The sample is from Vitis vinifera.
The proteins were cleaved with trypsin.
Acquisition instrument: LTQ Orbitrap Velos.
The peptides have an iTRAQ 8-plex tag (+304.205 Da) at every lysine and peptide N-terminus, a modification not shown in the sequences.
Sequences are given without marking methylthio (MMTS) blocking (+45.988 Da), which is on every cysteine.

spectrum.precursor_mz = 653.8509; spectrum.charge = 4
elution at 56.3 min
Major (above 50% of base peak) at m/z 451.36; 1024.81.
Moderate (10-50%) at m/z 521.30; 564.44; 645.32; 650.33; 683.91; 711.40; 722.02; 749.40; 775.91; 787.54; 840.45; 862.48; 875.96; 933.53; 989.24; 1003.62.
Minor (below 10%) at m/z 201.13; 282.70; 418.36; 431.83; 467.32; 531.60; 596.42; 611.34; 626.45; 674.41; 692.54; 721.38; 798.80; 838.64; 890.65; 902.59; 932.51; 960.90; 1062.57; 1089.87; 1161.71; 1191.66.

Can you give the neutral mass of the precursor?
The value is 2611.374 Da, the product of (m/z − 1.00728) and 4.

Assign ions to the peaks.
y8²⁺ at 611.34, y10²⁺ +IS at 711.40, y11²⁺ +E at 775.91, y12²⁺ +E at 840.45, y13²⁺ +A at 875.96, y14²⁺ +L at 932.51, b2 +TN[Deamidated] at 521.30, b3 +E at 650.33, b4 +V at 749.40, b5 +L at 862.48, b6 +A at 933.53, b7 +E at 1062.57

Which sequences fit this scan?
TN[Deamidated]EVLAEEISERDEGALK
Conf.: 98%

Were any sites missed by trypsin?
The number of missed sites is 1: after R12.

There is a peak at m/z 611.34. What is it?
Assignment for m/z 611.34: y8²⁺, i.e. the last 8 residues (ERDEGALK), charge 2+.

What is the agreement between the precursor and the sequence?
With a calculated m/z of 653.8523, the error comes to -2.2 ppm.

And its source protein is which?
Nucleosome assembly protein 12 (NAP1:2_0, A0A438EW22), residues 202 to 219; it is shared, with other genes numbering 5.